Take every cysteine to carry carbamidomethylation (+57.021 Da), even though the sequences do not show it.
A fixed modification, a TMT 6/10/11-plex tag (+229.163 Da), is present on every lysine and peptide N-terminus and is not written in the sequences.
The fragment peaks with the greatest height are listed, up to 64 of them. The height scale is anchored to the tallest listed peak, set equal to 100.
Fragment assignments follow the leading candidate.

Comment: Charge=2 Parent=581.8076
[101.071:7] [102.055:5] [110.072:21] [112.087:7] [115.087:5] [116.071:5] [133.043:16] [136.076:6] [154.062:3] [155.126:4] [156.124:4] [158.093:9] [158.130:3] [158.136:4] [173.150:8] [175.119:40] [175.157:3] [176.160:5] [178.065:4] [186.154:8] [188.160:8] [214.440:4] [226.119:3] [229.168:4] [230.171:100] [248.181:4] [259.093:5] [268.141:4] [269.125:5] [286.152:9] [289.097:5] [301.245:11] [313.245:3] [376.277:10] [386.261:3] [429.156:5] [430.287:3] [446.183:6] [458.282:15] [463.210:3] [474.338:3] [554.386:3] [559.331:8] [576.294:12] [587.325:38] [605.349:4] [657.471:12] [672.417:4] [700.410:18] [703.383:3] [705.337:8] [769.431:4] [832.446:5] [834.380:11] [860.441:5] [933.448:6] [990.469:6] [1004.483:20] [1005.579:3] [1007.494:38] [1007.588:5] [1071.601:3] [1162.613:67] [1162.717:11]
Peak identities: 175.119 -> y1 +R; 463.210 -> y3 +CQ; 576.294 -> y4 +L; 705.337 -> y5 +E; 834.380 -> y6 +E; 458.282 -> b2 +VE; 587.325 -> b3 +E; 700.410 -> b4 +L; 860.441 -> b5 +C; 158.093 -> y1-NH3; 286.152 -> y2-NH3; 446.183 -> y3-NH3; 301.245 -> a1; 430.287 -> a2; 559.331 -> a3; 672.417 -> a4; 832.446 -> a5; 1162.613 -> precursor; 101.071 -> imm. Q; 102.055 -> imm. E; 112.087 -> imm. R-NH3; 133.043 -> imm. C(cam); 230.171 -> tag ion
Peptide candidates: {"VEELCQR": 0.98}
Molecular formula: C45[13C]4H84N13[15N]O16S
Theoretical neutral mass: 1161.6015 Da
Precursor error: -0.7 ppm
Explained intensity: 60%
Taxon: Homo sapiens
Precursor neutral mass: 1161.601 Da

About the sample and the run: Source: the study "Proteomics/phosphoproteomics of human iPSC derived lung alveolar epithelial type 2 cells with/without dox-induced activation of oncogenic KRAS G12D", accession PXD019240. Sample organism: Homo sapiens. The digest was prepared with trypsin. Instrument for these spectra: Q Exactive HF-X. Peaks come from MaxQuant's processed lists, in which most multiply charged fragments are given as 1+.